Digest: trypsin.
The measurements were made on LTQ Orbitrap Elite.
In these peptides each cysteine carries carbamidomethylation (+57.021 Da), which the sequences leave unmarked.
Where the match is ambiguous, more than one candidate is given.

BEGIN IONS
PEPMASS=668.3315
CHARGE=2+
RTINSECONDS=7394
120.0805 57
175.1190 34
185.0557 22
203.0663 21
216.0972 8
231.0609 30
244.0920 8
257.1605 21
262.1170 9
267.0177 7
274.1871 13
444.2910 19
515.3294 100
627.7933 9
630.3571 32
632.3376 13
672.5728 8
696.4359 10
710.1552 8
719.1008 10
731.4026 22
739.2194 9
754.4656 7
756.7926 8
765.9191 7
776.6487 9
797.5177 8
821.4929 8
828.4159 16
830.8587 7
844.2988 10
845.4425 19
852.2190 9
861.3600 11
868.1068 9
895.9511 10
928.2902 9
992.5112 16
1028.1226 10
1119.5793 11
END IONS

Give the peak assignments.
[(175.1190, "y1"), (274.1871, "y2"), (444.2910, "y4"), (515.3294, "y5"), (630.3571, "y6"), (731.4026, "y7"), (845.4425, "y8"), (992.5112, "y9"), (231.0609, "b2"), (257.1605, "y2-NH3"), (828.4159, "y8-NH3"), (203.0663, "a2"), (216.0972, "internal NT"), (244.0920, "internal N[+0.9840]AG"), (262.1170, "internal FN"), (120.0805, "imm. F")]

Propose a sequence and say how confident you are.
DDLFNTN[+0.9840]AGIVR
Reliability: very high, 99%

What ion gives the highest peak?
Identity of m/z 515.3294: y5 - the last 5 residues (AGIVR), charge 1+.

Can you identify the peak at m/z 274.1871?
Assignment for m/z 274.1871: y2, i.e. the last 2 residues (VR), charge 1+.

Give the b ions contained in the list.
b2.